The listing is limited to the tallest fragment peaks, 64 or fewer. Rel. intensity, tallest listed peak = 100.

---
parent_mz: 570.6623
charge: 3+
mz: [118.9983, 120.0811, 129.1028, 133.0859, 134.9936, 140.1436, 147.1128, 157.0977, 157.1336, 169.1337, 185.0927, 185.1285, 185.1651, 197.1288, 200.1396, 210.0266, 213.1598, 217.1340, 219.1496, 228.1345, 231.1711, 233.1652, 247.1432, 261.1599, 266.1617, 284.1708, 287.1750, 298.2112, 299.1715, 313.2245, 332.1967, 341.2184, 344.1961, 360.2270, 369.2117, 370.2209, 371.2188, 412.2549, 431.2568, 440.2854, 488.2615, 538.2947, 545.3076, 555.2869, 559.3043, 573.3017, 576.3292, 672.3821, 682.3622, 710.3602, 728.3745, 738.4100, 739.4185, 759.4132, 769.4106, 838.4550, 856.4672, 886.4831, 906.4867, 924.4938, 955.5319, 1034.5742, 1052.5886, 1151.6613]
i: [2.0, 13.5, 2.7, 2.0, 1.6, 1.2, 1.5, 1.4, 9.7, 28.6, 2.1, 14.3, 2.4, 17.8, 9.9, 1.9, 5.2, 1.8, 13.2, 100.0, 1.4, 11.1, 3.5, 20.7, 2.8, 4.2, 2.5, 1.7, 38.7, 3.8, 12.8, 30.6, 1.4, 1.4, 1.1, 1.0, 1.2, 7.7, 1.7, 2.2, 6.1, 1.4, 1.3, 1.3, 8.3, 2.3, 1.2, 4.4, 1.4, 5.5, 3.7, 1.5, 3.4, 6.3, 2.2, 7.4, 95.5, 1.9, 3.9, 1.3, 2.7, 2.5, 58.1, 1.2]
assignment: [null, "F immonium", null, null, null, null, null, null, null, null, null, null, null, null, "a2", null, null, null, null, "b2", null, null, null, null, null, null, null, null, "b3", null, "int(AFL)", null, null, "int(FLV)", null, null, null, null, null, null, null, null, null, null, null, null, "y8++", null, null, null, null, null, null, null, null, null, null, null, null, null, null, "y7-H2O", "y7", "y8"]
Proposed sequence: VQAFLVWERHRLR
Match probability: 85%
Alternatives: anything else, 15%
Formula: C79H124N26O17
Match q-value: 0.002
Order taken from the database: V1-Q2, F4-L5, W7-R13

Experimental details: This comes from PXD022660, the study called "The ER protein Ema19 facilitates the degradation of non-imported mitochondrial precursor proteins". Species listed for the study: Chlamydomonas reinhardtii and Saccharomyces cerevisiae. Proteolytic enzyme: trypsin. Mass spectrometer: Q Exactive HF. Fragment peaks have been charge-reduced to 1+ wherever their charge could be determined.